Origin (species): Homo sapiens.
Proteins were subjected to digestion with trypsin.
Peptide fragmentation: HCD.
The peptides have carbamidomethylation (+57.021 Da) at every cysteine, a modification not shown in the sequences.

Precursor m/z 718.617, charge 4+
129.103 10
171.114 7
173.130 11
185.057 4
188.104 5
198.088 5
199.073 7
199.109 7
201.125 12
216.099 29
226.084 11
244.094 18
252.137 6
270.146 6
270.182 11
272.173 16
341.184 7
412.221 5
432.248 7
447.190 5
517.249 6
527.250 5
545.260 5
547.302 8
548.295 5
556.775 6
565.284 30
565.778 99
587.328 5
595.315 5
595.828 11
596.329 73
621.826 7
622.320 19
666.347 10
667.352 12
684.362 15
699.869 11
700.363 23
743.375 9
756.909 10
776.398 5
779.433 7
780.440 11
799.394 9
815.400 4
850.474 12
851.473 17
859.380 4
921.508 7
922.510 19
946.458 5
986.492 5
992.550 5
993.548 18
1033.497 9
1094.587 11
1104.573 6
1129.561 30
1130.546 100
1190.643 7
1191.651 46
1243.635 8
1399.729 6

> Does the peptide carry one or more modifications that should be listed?
Yes. Modification list: deamidation on N20.

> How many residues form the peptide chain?
25 residues.

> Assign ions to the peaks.
- 272.173: y_2 +PR
- 547.302: y_4 +FQ
- 684.362: y_5 +H
- 799.394: y_6 +N[Deamidated]
- 946.458: y_7 +F
- 1033.497: y_8 +S
- 517.249: y_8^2
- 1130.546: y_9 +P
- 565.778: y_9^2
- 1243.635: y_10 +I
- 622.320: y_10^2
- 1399.729: y_12 +GV
- 700.363: y_12^2
- 756.909: y_13^2 +L
- 743.375: y_19^3
- 776.398: y_20^3 +V
- 201.125: b_2 +LS
- 545.260: b_5 +NTE
- 556.775: y_9-H2O^2
- 527.250: b_5-H2O
- 173.130: a_2
- 171.114: int(LG)
- 188.104: int(NT-CO)
- 198.088: int(NT-H2O)
- 216.099: int(NT)
- 244.094: int(DQ)
- 270.182: int(LGV)
- 447.190: int(PSFN[Deamidated])

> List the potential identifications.
LSNTEVSKEDQQLGVIPSFN[Deamidated]HFQPR
Confidence: confident, 99%
Alternative assignments: none in contention

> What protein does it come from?
Chondroitin sulfate synthase 3 (CHSY3, Q70JA7), residues 434 to 458.

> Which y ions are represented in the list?
y2, y4, y5, y6, y7, y8, y9, y10, y12, y13, y19 and y20.